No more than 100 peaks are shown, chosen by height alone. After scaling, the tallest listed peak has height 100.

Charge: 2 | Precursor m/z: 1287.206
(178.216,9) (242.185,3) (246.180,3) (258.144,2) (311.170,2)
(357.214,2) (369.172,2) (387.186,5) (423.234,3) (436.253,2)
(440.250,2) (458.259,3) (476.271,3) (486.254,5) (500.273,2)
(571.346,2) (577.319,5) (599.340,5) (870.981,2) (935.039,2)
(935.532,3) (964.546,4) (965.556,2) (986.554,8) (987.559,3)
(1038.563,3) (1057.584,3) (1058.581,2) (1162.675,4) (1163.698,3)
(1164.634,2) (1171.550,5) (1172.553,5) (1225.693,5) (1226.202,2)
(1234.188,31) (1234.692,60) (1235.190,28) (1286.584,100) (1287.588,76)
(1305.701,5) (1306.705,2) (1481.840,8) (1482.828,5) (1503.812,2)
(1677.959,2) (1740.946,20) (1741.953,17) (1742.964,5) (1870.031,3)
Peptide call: VTGEIVLITGAGHGIGRLTAYEFAK
Match confidence: toss-up
Competing matches: none in contention
Neutral mass: 2572.397 Da
Interpreted peaks: 387.186 [b(4)], 599.340 [b(6)], 1305.701 [b(14)], 1306.705 [b(14) isotope], 571.346 [a(6)], 258.144 [b(3)], 369.172 [b(4)-H2O], 500.273 [b(5)]

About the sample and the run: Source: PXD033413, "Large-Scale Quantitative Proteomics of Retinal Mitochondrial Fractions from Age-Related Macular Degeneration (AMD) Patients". The sample comes from Homo sapiens. The sample: material: retinal pigment epithelium, organelle-enriched fraction; clinical group: no AMD (Minnesota Grading System stage 1). The proteins had been digested by trypsin. Source instrument: Orbitrap Fusion Lumos.